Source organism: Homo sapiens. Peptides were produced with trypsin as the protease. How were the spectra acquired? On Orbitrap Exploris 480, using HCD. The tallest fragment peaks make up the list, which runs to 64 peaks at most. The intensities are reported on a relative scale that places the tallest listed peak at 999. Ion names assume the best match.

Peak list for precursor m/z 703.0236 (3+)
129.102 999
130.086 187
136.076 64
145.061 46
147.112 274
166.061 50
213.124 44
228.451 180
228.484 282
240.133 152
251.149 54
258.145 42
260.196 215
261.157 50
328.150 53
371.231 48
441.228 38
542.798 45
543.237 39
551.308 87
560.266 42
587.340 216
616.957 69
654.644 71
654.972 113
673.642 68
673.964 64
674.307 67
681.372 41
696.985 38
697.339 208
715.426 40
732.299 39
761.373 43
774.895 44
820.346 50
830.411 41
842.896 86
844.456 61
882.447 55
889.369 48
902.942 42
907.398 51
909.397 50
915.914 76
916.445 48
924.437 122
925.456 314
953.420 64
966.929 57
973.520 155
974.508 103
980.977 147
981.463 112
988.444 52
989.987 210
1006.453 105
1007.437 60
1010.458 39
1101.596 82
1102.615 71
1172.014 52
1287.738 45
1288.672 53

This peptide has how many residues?
It has 18 residues.

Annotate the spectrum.
129.102 is y1-H2O | 130.086 is y1-NH3 | 147.112 is y1 | 240.133 is b2-H2O | 258.145 is b2 | 260.196 is y2 | 328.150 is b3-NH3 | 371.231 is y3-H2O | 542.798 is y9-NH3++ | 543.237 is b5-NH3 | 551.308 is y9++ | 560.266 is b5 | 587.340 is y5 | 697.339 is precursor-NH3+++ | 715.426 is y6 | 820.346 is b7 | 889.369 is b8-H2O | 907.398 is b8 | 915.914 is b16-NH3++ | 916.445 is y16-H2O++ | 924.437 is b16++ | 925.456 is y16++ | 973.520 is y8 | 980.977 is b17++ | 981.463 is y17-NH3++ | 988.444 is b9-H2O | 989.987 is y17++ | 1006.453 is b9 | 1101.596 is y9 | 1287.738 is y11

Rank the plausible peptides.
KESSQMESVKEEKPTEIK
Conf.: confident, 99%
Could also be: none

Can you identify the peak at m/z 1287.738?
Peak at m/z 1287.738, assigned y11: the last 11 residues (SVKEEKPTEIK), charge 1+.